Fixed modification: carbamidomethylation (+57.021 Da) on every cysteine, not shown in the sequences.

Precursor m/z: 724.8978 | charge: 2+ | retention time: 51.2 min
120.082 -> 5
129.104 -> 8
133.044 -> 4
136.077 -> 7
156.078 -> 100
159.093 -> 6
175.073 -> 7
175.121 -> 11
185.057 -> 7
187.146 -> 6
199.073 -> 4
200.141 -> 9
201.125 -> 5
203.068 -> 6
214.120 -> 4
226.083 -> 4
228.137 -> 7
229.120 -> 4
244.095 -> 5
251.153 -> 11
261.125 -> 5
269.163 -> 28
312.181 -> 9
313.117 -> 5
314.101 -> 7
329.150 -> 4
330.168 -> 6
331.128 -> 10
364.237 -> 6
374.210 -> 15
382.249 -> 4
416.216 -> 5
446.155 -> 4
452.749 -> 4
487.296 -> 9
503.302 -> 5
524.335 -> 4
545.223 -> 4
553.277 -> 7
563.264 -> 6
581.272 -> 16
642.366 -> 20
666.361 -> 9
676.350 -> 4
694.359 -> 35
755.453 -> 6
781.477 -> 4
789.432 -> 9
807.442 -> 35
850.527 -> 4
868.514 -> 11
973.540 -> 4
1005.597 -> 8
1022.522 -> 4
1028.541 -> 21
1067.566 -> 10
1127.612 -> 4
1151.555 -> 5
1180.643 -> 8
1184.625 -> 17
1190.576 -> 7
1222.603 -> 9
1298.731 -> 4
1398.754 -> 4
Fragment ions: 156.078 y1, 269.163 y2, 382.249 y3, 642.366 y5, 755.453 y6, 1005.597 y8, 503.302 y8^2, 331.128 b3, 581.272 b5, 694.359 b6, 807.442 b7, 452.749 b8^2, 1067.566 b9, 1180.643 b10, 251.153 y2-18, 364.237 y3-18, 199.073 b2-18, 313.117 b3-18, 314.101 b3-17, 563.264 b5-18, 676.350 b6-18, 789.432 b7-18, 553.277 a5, 666.361 a6, 200.141 internal-NI-28, 228.137 internal-NI, 261.125 internal-PY, 374.210 internal-IPY, 487.296 internal-LIPY, 136.077 Y immonium
Likeliest peptide: ESNIHLIPYIIH (confident)
Calculated monoisotopic mass: 1447.7823 Da | Mass error: -0.9 ppm | Cleavages seen: 9 of 11 | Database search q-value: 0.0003

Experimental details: Peptides were generated by digestion with trypsin. Tandem mass spectra were obtained on Orbitrap Exploris 480 by means of HCD fragmentation.